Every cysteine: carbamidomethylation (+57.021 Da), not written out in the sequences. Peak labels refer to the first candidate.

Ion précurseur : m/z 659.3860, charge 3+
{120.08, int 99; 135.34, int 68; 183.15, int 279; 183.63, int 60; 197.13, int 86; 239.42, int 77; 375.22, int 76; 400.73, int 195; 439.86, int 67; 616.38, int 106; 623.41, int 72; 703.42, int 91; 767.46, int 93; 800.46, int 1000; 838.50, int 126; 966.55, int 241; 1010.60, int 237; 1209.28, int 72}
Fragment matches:
- a_2, 183.15
- internal PV, 197.13
- y_7^2+, 400.73
- y_5, 616.38
- b_6, 623.41
- b_8, 767.46
- y_7, 800.46
- b_9, 838.50
- b_10, 966.55
- y_9, 1010.60
Likeliest peptide: IPVSLLSGAQPLPSVLTQR
How sure: 0.90
Also possible: -
PTMs: none | Molecular formula: C89H154N24O26 | Calculated mass: 1975.1466 Da | Precursor mass error: -5.3 ppm | Intensity explained: 80% | Backbone bonds with an ion: 6 of 18 | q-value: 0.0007 | From protein: Apical junction molecule ajm-1 (ajm-1, A0A1C3NSL9) | Residues: 232-250 | Taxon: Caenorhabditis elegans | Order not fixed by the main ion series: I1-L6, S7-G8, P11-L12, P13-S14, V15-R19

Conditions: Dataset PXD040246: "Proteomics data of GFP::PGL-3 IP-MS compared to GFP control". Sample source (organism): Caenorhabditis elegans. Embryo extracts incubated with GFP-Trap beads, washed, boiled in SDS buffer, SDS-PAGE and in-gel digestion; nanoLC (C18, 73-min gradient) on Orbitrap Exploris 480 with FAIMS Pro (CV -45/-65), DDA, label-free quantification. Experimental condition: material: embryos; treatment: heat stress (26 °C); extract: GFP-Trap immunoprecipitation. Proteins were cut into peptides with trypsin. MS/MS on Orbitrap Exploris 480, fragmentation by HCD.